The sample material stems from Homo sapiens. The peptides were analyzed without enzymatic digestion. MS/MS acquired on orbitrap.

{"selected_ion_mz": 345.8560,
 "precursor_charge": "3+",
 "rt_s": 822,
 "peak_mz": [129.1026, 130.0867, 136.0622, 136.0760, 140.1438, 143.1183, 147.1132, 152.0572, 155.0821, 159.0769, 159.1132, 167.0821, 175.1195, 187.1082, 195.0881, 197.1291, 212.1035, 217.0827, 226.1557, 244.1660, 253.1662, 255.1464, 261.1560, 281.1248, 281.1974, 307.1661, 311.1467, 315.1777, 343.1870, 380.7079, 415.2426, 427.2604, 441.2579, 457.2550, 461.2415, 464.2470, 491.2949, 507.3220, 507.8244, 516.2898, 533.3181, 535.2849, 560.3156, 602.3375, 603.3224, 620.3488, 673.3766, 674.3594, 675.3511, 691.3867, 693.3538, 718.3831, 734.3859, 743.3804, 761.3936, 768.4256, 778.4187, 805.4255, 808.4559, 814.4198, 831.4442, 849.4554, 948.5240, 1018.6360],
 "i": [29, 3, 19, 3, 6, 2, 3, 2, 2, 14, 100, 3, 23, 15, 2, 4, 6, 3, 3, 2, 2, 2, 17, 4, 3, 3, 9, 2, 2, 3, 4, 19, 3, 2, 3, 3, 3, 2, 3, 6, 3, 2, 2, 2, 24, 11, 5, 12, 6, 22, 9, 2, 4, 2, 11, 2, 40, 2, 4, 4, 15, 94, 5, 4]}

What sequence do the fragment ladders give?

For precursor m/z 345.8560 and charge 3+: neutral mass 1034.546 Da.

Beginning at water plus a proton (19.018), read the y ions from the C-terminus:
y1 175.1195: +156.1017 = R
y ion 533.3181: +358.1986 = an open gap
y ion 620.3488: +87.0307 = S
y ion 691.3867: +71.0379 = A
y ion 778.4187: +87.0320 = S
y ion 849.4554: +71.0367 = A
y ion 948.5240: +99.0686 = V
MH+ - last y ion: 87.03 = S

These steps get as far as SVASAS{358.1986}R, leaving the gaps open.

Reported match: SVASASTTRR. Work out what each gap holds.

TTR weighs 358.196, for the gap of 358.1986.
Peptide mass: 1034.547 Da (calculated).

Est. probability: 99%
What each peak is: 159.0769 is int(AS); 159.1132 is a2; 175.1195 is y1; 187.1082 is b2; 380.7079 is y7-H2O^2; 415.2426 is y3-NH3; 516.2898 is y4-NH3; 533.3181 is y4; 602.3375 is y5-H2O; 603.3224 is y5-NH3; 620.3488 is y5; 673.3766 is y6-H2O; 674.3594 is y6-NH3; 691.3867 is y6; 761.3936 is y7-NH3; 778.4187 is y7; 831.4442 is y8-H2O; 849.4554 is y8; 948.5240 is y9